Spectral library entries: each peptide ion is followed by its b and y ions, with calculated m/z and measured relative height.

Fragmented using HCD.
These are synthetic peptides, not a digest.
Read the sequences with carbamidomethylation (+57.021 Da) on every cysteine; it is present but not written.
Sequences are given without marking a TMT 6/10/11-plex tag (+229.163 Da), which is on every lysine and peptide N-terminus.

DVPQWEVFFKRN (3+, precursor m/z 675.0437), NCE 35
> 289.162 38 <y2+>
> 345.197 999 <b1+>
> 397.248 51 <y4++>
> 444.266 885 <b2+>
> 470.782 51 <y5++>
> 520.316 594 <y6++>
> 541.318 89 <b3+>
> 677.877 89 <y8++>
> 790.433 594 <y10++>
> 793.488 114 <y4+>
> 839.967 341 <y11++>
> 855.456 228 <b5+>
> 867.985 101 <b10++>
> 940.557 114 <y5+>
> 984.499 266 <b6+>
> 1039.625 89 <y6+>
> 1083.567 101 <b7+>
> 1168.668 63 <y7+>
> 1354.747 51 <y8+>

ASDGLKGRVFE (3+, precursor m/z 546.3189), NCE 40
> 148.060 130 <y1+>
> 295.129 240 <y2+>
> 301.207 170 <b1+>
> 388.239 90 <b2+>
> 482.793 30 <y6++>
> 503.266 539 <b3+>
> 515.818 380 <b6++>
> 539.335 20 <y7++>
> 544.329 170 <b7++>
> 550.298 20 <y4+>
> 560.288 260 <b4+>
> 567.845 999 <y8++>
> 607.320 60 <y5+>
> 625.359 20 <y9++>
> 668.875 120 <y10++>
> 673.372 50 <b5+>
> 964.578 10 <y6+>

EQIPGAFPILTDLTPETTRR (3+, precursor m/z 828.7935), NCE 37
> 175.119 260 <y1+>
> 267.161 90 <y4++>
> 331.220 70 <y2+>
> 359.213 210 <b1+>
> 380.209 240 <y6++>
> 430.733 60 <y7++>
> 432.268 10 <y3+>
> 487.271 999 <b2+>
> 533.315 50 <y4+>
> 544.788 20 <y9++>
> 595.312 40 <y10++>
> 600.355 799 <b3+>
> 651.854 60 <y11++>
> 662.358 10 <y5+>
> 697.408 30 <b4+>
> 754.430 190 <b5+>
> 756.923 140 <y13++>
> 759.411 160 <y6+>
> 825.467 579 <b6+>
> 830.457 30 <y14++>
> 860.458 60 <y7+>
> 865.975 10 <y15++>
> 894.486 20 <y16++>
> 943.013 180 <y17++>
> 972.535 549 <b7+>
> 973.543 330 <y8+>
> 999.555 20 <y18++>
> 1063.584 30 <y19++>
> 1088.569 30 <y9+>
> 1155.631 30 <b19++>
> 1182.672 40 <b9+>
> 1189.617 50 <y10+>
> 1295.756 10 <b10+>
> 1302.701 20 <y11+>
> 1512.838 20 <y13+>